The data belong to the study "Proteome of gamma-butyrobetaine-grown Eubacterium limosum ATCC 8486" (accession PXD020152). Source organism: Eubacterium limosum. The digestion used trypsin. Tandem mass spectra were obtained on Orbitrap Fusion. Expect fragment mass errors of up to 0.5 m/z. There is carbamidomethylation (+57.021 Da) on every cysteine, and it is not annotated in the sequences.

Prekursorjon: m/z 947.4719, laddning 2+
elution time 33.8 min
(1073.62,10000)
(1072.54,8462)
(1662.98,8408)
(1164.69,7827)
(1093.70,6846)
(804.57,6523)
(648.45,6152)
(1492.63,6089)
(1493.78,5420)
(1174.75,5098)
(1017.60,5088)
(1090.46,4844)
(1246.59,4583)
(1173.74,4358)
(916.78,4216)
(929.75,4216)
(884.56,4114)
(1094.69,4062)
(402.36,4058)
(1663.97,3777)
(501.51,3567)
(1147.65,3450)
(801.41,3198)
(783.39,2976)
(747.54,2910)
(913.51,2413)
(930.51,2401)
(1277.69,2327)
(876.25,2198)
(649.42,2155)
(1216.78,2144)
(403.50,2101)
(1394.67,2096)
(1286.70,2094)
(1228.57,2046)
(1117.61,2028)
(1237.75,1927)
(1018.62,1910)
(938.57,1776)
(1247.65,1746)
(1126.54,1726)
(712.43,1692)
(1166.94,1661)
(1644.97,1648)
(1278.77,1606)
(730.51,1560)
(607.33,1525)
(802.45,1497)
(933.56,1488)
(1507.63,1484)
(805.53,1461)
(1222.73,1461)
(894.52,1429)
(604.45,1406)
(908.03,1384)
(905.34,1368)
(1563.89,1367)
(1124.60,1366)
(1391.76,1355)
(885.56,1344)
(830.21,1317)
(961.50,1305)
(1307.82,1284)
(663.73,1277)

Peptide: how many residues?
The peptide is 18 residues long.

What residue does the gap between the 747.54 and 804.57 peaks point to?
The interval measures 57.03 and matches glycine (G), residue mass 57.02.

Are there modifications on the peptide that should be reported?
No, none to report.

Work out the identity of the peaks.
402.36: y4
501.51: y5 +V
648.45: y6 +F
747.54: y7 +V
804.57: y8 +G
933.56: y9 +E
1093.70: y10 +C
1164.69: y11 +A
1277.69: y12 +L
1507.63: y14 +TE
730.51: b7
801.41: b8 +A
961.50: b9 +C
1090.46: b10 +E
1147.65: b11 +G
1246.59: b12 +V
1492.63: b14 +FV
1563.89: b15 +A
1662.98: b16 +V
712.43: b7-H2O
783.39: b8-H2O
1072.54: b10-H2O
1228.57: b12-H2O
1644.97: b16-H2O
938.57: prec-H2O++
649.42: y6 isotope
802.45: b8 isotope
805.53: y8 isotope
1094.69: y10 isotope
1247.65: b12 isotope
1278.77: y12 isotope
1493.78: b14 isotope
1663.97: b16 isotope

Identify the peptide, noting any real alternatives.
- TGEVTELACEGVFVAVGR (confident, 99%)